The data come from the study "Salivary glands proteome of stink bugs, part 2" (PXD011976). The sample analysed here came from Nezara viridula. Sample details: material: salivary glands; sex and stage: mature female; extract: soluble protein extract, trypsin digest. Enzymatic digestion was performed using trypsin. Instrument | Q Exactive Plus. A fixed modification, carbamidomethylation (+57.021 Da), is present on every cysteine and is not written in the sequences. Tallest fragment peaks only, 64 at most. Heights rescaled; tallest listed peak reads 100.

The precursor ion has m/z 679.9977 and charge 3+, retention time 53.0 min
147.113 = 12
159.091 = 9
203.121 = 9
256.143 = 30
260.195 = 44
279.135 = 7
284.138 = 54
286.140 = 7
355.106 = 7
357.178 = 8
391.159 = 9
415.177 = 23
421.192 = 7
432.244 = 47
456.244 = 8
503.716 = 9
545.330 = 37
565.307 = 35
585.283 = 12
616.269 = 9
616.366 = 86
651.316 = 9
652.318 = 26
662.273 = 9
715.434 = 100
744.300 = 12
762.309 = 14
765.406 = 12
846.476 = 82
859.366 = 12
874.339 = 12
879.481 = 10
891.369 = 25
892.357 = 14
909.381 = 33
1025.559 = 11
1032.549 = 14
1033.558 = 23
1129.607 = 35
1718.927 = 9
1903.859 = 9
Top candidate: ETCKNEFPWMVAIGDIK, probability 99%
Molecular formula: C91H140N22O27S2
Monoisotopic mass: 2036.9700 Da
Mass error: +0.6 ppm
Share of listed intensity explained: 81%
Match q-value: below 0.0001
Protein: limulus clotting factor C (NEZAVI_LOCUS6137, A0A9P0H5S6)
Explained peaks:
| m/z | ion |
|---|---|
| 715.434 | y7 |
| 616.366 | y6 |
| 846.476 | y8 |
| 284.138 | int PW |
| 432.244 | y4 |
| 260.195 | y2 |
| 545.330 | y5 |
| 565.307 | y10²⁺ |
| 1129.607 | y10 |
| 909.381 | b7 |
| 256.143 | int PW-CO |
| 891.369 | b7-H2O |
| 415.177 | int PWM |
| 1032.549 | y9 |
| 892.357 | b7-NH3 |
| 762.309 | b6 |
| 744.300 | b6-H2O |
| 585.283 | int PWMVA |
| 147.113 | y1 |
| 391.159 | int NEF |
| 503.716 | b8²⁺ |
| 159.091 | imm W |
| 662.273 | b10²⁺ |
| 357.178 | int AIGD |
| 286.140 | int IGD |